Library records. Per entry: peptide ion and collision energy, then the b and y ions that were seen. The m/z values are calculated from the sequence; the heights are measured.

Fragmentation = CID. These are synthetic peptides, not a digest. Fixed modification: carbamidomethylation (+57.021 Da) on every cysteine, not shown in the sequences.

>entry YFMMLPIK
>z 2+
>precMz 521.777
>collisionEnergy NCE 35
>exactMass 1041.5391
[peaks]
m/z 147.113 intensiteit 1 <y1>; m/z 260.197 intensiteit 1 <y2>
m/z 311.139 intensiteit 38 <b2>; m/z 357.250 intensiteit 10 <y3>
m/z 366.711 intensiteit 1 <y6^2+>; m/z 440.245 intensiteit 1 <y7^2+>
m/z 442.180 intensiteit 8 <b3>; m/z 470.334 intensiteit 7 <y4>
m/z 573.220 intensiteit 2 <b4>; m/z 601.374 intensiteit 20 <y5>
m/z 686.304 intensiteit 6 <b5>; m/z 732.415 intensiteit 100 <y6>
m/z 783.357 intensiteit 1 <b6>; m/z 879.483 intensiteit 6 <y7>
m/z 896.441 intensiteit 3 <b7>

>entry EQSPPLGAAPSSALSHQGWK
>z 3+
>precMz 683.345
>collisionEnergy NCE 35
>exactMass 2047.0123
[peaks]
m/z 258.108 intensiteit 2 <b2>; m/z 328.169 intensiteit 1 <y5^2+>
m/z 333.192 intensiteit 1 <y2>; m/z 345.140 intensiteit 2 <b3>
m/z 390.214 intensiteit 1 <y3>; m/z 428.227 intensiteit 1 <y7^2+>
m/z 442.193 intensiteit 1 <b4>; m/z 507.262 intensiteit 1 <y9^2+>
m/z 518.272 intensiteit 1 <y4>; m/z 539.246 intensiteit 1 <b5>
m/z 599.304 intensiteit 6 <y11^2+>; m/z 652.330 intensiteit 3 <b6>
m/z 655.331 intensiteit 4 <y5>; m/z 670.341 intensiteit 7 <y13^2+>
m/z 698.852 intensiteit 100 <y14^2+>; m/z 742.363 intensiteit 1 <y6>
m/z 755.394 intensiteit 3 <y15^2+>; m/z 780.389 intensiteit 1 <b8>
m/z 803.920 intensiteit 29 <y16^2+>; m/z 829.910 intensiteit 1 <b17^2+>
m/z 851.426 intensiteit 1 <b9>; m/z 852.447 intensiteit 44 <y17^2+>
m/z 855.447 intensiteit 1 <y7>; m/z 858.421 intensiteit 1 <b18^2+>
m/z 895.963 intensiteit 48 <y18^2+>; m/z 926.484 intensiteit 1 <y8>
m/z 948.479 intensiteit 1 <b10>; m/z 951.461 intensiteit 2 <b19^2+>
m/z 959.992 intensiteit 1 <y19^2+>; m/z 1013.516 intensiteit 1 <y9>
m/z 1035.510 intensiteit 1 <b11>; m/z 1100.548 intensiteit 1 <y10>
m/z 1122.543 intensiteit 1 <b12>; m/z 1193.580 intensiteit 1 <b13>
m/z 1197.601 intensiteit 1 <y11>; m/z 1268.638 intensiteit 1 <y12>
m/z 1393.696 intensiteit 1 <b15>

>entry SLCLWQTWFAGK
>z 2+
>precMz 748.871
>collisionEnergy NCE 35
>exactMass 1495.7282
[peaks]
m/z 275.171 intensiteit 10 <y3>; m/z 355.187 intensiteit 2 <y6^2+>
m/z 361.154 intensiteit 16 <b3>; m/z 422.240 intensiteit 30 <y4>
m/z 474.238 intensiteit 13 <b4>; m/z 512.256 intensiteit 1 <y8^2+>
m/z 568.798 intensiteit 1 <y9^2+>; m/z 608.319 intensiteit 21 <y5>
m/z 648.813 intensiteit 100 <y10^2+>; m/z 660.317 intensiteit 16 <b5>
m/z 705.355 intensiteit 2 <y11^2+>; m/z 709.367 intensiteit 33 <y6>
m/z 788.376 intensiteit 10 <b6>; m/z 837.425 intensiteit 43 <y7>
m/z 889.424 intensiteit 11 <b7>; m/z 1023.505 intensiteit 65 <y8>
m/z 1075.503 intensiteit 14 <b8>; m/z 1136.589 intensiteit 28 <y9>
m/z 1222.571 intensiteit 12 <b9>; m/z 1293.609 intensiteit 17 <b10>
m/z 1296.619 intensiteit 10 <y10>; m/z 1350.630 intensiteit 4 <b11>

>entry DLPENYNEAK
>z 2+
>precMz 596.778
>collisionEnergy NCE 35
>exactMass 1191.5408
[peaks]
m/z 218.150 intensiteit 1 <y2>; m/z 229.118 intensiteit 2 <b2>
m/z 326.171 intensiteit 1 <b3>; m/z 347.193 intensiteit 1 <y3>
m/z 369.674 intensiteit 1 <y6^2+>; m/z 434.196 intensiteit 1 <y7^2+>
m/z 455.214 intensiteit 1 <b4>; m/z 461.235 intensiteit 1 <y4>
m/z 482.722 intensiteit 100 <y8^2+>; m/z 539.264 intensiteit 1 <y9^2+>
m/z 569.257 intensiteit 1 <b5>; m/z 624.299 intensiteit 1 <y5>
m/z 732.320 intensiteit 1 <b6>; m/z 738.342 intensiteit 2 <y6>
m/z 846.363 intensiteit 1 <b7>; m/z 867.384 intensiteit 1 <y7>
m/z 964.437 intensiteit 10 <y8>; m/z 975.405 intensiteit 1 <b8>
m/z 1046.443 intensiteit 1 <b9>

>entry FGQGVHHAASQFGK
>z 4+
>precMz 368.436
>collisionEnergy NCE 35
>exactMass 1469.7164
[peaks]
m/z 147.113 intensiteit 6 <y1>; m/z 176.105 intensiteit 3 <y3^2+>
m/z 204.134 intensiteit 17 <y2>; m/z 205.097 intensiteit 7 <b2>
m/z 240.134 intensiteit 4 <y4^2+>; m/z 255.126 intensiteit 4 <b7^3+>
m/z 278.805 intensiteit 11 <b8^3+>; m/z 283.650 intensiteit 13 <y5^2+>
m/z 302.484 intensiteit 53 <b9^3+>; m/z 313.656 intensiteit 3 <b6^2+>
m/z 319.169 intensiteit 2 <y6^2+>; m/z 328.167 intensiteit 3 <y9^3+>
m/z 331.495 intensiteit 27 <b10^3+>; m/z 333.156 intensiteit 4 <b3>
m/z 351.203 intensiteit 100 <y3>; m/z 354.687 intensiteit 7 <y7^2+>
m/z 374.181 intensiteit 3 <b11^3+>; m/z 380.197 intensiteit 3 <y11^3+>
m/z 382.185 intensiteit 12 <b7^2+>; m/z 390.177 intensiteit 6 <b4>
m/z 417.704 intensiteit 49 <b8^2+>; m/z 422.883 intensiteit 8 <y12^3+>
m/z 423.204 intensiteit 8 <b12^3+>; m/z 441.890 intensiteit 79 <y13^3+>
m/z 442.211 intensiteit 79 <b13^3+>; m/z 453.222 intensiteit 65 <b9^2+>
m/z 479.261 intensiteit 10 <y4>; m/z 491.746 intensiteit 12 <y9^2+>
m/z 496.738 intensiteit 41 <b10^2+>; m/z 541.281 intensiteit 1 <y10^2+>
m/z 560.768 intensiteit 21 <b11^2+>; m/z 566.293 intensiteit 23 <y5>
m/z 569.791 intensiteit 8 <y11^2+>; m/z 626.305 intensiteit 2 <b6>
m/z 634.302 intensiteit 1 <b12^2+>; m/z 637.330 intensiteit 2 <y6>
m/z 662.331 intensiteit 1 <y13^2+>; m/z 708.367 intensiteit 1 <y7>
m/z 763.363 intensiteit 1 <b7>; m/z 834.401 intensiteit 1 <b8>